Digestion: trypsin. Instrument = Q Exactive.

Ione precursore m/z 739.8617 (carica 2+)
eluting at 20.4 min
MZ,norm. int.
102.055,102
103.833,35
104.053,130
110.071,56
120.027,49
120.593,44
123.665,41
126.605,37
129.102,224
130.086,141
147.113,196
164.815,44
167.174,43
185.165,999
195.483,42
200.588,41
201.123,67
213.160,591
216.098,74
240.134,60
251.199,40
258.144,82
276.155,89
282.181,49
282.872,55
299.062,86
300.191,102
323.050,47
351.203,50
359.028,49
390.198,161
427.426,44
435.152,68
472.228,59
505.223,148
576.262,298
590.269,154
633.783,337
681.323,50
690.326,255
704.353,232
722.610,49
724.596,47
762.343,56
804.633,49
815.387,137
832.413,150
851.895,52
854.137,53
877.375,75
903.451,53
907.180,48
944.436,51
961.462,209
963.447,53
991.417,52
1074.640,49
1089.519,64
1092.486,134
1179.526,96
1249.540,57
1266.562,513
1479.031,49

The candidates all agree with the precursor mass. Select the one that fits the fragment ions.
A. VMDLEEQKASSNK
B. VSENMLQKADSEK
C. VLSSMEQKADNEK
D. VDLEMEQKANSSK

It is C, VLSSMEQKADNEK. Compare the matched b and y ions: 2 for A, 3 for B, 18 for C and 3 for D.

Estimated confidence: almost certain, 99%
What each peak is: 102.055 is imm(E), 104.053 is imm(M), 129.102 is y1-H2O, 130.086 is y1-NH3, 147.113 is y1, 185.165 is a2, 201.123 is internal LS, 213.160 is b2, 258.144 is y2-H2O, 276.155 is y2, 282.181 is b3-H2O, 300.191 is b3, 390.198 is y3, 435.152 is internal SSME, 472.228 is y8-H2O++, 505.223 is y4, 576.262 is y5, 590.269 is y10++, 633.783 is y11++, 681.323 is y12-H2O++, 690.326 is y12++, 704.353 is y6, 815.387 is y7-NH3, 832.413 is y7, 903.451 is b8, 944.436 is y8-NH3, 961.462 is y8, 1089.519 is b10, 1092.486 is y9, 1179.526 is y10, 1249.540 is y11-NH3, 1266.562 is y11